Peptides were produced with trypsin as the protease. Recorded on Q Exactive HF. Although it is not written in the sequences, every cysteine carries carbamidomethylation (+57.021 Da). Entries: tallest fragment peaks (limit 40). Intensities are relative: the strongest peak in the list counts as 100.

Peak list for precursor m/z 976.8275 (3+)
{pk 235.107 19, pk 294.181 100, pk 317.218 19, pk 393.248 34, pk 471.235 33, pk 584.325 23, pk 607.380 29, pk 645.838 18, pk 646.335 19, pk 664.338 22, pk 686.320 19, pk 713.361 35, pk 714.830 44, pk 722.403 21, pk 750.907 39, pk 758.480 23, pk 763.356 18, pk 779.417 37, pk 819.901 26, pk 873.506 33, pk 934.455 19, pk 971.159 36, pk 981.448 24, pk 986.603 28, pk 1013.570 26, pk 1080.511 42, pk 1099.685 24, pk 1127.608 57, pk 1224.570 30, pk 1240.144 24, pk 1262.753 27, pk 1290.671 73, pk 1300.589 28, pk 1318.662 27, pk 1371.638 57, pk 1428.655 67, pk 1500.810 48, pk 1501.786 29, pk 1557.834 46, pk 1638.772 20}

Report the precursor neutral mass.
2927.461 Da = 3 × (m/z − 1.00728).

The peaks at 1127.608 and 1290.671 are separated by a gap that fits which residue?
Spacing 163.063 -> tyrosine (Y), residue mass 163.063.

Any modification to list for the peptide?
The answer is no.

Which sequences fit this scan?
KPDVSHGEMVSGFGPIYNYKDTIVFK - confident, 99%

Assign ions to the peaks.
294.18: y2, 393.25: y3, 607.38: y5, 645.84: y10(2+), 646.34: b6-H2O, 664.34: b6, 686.32: b13(2+), 714.83: b14(2+), 722.40: y6, 750.91: y12(2+), 763.36: b15(2+), 779.42: y13(2+), 819.90: b16(2+), 981.45: b9, 1013.57: y8, 1080.51: b10, 1127.61: y9, 1224.57: b12, 1290.67: y10, 1371.64: b13, 1428.66: b14, 1500.81: y12, 1557.83: y13